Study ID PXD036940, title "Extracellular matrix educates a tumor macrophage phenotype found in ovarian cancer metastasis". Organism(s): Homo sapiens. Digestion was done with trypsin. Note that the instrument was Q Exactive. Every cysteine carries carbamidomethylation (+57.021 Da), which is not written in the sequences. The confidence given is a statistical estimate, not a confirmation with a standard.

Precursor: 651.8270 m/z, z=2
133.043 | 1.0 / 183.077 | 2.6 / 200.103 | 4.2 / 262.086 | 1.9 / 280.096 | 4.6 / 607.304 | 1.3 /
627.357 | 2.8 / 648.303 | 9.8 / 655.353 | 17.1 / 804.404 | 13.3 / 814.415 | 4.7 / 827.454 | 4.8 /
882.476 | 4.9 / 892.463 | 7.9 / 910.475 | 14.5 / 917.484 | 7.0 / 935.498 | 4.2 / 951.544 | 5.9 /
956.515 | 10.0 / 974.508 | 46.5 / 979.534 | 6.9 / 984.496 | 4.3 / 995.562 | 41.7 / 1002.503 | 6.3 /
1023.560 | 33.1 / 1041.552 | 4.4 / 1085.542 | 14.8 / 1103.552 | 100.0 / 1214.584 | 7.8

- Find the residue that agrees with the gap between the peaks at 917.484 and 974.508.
  Subtraction gives 57.024, which matches the residue mass of glycine (G) (57.021).

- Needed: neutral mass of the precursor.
  1301.639 Da = 2 × (m/z − 1.00728).

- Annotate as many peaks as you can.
  280.096 [y2], 648.303 [y6], 804.404 [y7], 917.484 [y8], 974.508 [y9], 1103.552 [y10], 200.103 [b2], 655.353 [b6], 910.475 [b9], 1023.560 [b10], 262.086 [y2-H2O], 1085.542 [y10-H2O], 1214.584 [y11-NH3], 607.304 [y11-H2O++], 183.077 [b2-NH3], 892.463 [b9-H2O], 627.357 [a6], 882.476 [a9], 995.562 [a10], 133.043 [imm(C(cam))]

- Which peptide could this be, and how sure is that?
  AQEGLRPGTLCT
Estimated probability: 99%